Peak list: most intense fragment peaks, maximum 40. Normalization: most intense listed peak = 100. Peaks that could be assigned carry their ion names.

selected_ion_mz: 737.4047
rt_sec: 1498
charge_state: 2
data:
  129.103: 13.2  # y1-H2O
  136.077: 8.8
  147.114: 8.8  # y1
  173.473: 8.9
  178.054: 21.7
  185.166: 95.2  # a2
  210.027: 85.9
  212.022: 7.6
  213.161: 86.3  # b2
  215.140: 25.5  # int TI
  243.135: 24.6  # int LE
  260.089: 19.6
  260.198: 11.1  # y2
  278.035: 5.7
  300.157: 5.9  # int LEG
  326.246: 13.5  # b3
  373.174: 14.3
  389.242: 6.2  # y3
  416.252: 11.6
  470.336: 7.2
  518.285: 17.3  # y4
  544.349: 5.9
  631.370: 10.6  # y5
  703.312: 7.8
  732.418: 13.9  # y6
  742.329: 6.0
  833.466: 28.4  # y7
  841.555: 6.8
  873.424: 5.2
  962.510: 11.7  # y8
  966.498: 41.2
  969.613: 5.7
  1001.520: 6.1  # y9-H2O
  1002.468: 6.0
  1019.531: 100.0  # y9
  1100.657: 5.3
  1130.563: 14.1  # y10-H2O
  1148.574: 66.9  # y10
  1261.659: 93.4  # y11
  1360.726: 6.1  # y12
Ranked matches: {"IVLEGETTIEEIK": 0.99}
Modified residues: none | Share of listed intensity explained: 70% | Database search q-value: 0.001 | Precursor neutral mass: 1472.795 Da | Peptide ends: one end was not made by the enzyme

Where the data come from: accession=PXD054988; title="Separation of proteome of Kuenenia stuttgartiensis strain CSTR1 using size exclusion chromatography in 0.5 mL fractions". The sample material stems from Candidatus Kuenenia stuttgartensis. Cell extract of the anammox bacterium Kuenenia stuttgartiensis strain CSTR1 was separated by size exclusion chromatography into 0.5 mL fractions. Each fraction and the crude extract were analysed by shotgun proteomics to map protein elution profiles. Sample conditions: run type: fraction series; strain: CSTR1; material: cell extract; extract: size exclusion fraction F3 (0.5 mL); fraction: F3. The proteins had been digested by trypsin. Instrument: Orbitrap Fusion, HCD.